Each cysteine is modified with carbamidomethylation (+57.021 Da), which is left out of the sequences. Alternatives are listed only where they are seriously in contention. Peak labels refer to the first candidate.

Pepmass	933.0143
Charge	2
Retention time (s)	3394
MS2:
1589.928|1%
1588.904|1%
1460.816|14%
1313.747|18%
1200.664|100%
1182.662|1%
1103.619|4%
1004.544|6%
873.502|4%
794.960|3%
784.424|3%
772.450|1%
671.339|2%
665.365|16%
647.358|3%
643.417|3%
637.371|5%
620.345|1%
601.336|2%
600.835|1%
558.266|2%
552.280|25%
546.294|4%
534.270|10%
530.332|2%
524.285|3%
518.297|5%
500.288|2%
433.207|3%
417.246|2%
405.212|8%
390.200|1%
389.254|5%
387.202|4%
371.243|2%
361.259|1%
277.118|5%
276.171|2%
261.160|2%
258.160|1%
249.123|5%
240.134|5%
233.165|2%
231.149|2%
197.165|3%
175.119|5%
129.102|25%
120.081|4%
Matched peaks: [(1200.664, "y10"), (552.280, "b4"), (1313.747, "y11"), (665.365, "b5"), (1460.816, "y12"), (534.270, "b4-H2O"), (405.212, "b3"), (1004.544, "y8"), (277.118, "b2"), (249.123, "a2"), (518.297, "int(EKFL)"), (389.254, "int(KFL)"), (637.371, "a5"), (175.119, "y1"), (387.202, "b3-H2O"), (873.502, "y7"), (1103.619, "y9"), (120.081, "F immonium"), (643.417, "y5"), (794.960, "y13++"), (524.285, "a4"), (647.358, "b5-H2O"), (261.160, "int(FL)"), (671.339, "int(PVMTEI)"), (417.246, "y3"), (601.336, "y10++ M+1"), (276.171, "int(KF)"), (530.332, "y4"), (233.165, "int(FL-CO)"), (1182.662, "y10-H2O"), (600.835, "y10++"), (1588.904, "y13"), (772.450, "y6")]
Peptide candidates:
1. FEKFLPVMTEILLER	confident
Precursor error: -1.5 ppm
Explained intensity: 83%
Measured neutral mass: 1864.014 Da
Residues whose order the peaks leave open: F1-E2, L13-E14

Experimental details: Experimental condition: run type: standard. For these spectra the fragmentation method was HCD. The sample consists of synthetic peptides.